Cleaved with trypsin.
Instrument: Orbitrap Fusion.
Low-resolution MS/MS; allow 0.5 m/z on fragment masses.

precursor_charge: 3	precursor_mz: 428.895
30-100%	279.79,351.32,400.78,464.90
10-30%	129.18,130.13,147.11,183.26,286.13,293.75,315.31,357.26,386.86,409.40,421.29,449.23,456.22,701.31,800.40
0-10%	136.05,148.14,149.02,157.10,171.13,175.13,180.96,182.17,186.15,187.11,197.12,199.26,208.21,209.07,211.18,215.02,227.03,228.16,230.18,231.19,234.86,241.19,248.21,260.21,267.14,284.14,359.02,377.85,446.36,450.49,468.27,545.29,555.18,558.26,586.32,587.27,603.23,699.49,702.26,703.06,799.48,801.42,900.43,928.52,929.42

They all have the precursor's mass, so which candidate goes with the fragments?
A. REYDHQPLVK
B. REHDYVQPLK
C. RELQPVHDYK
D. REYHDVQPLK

The answer is REYHDVQPLK, option D.

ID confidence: 99%
Fragment ions: 351.32 b5++ | 464.90 b7++ | 279.79 y7+++ | 400.78 b6++ | 129.18 a1 or y1-H2O | 701.31 b5 | 147.11 y1 | 449.23 b3 | 293.75 b4++ | 421.29 a3 | 800.40 b6 | 357.26 y3 | 286.13 b2 | 702.26 b5 13C | 260.21 y2 | 586.32 b4 | 928.52 b7 | 801.42 b6 13C | 468.27 y4-NH3 | 136.05 immonium Y | 558.26 a4 | 699.49 y6 | 587.27 b4 13C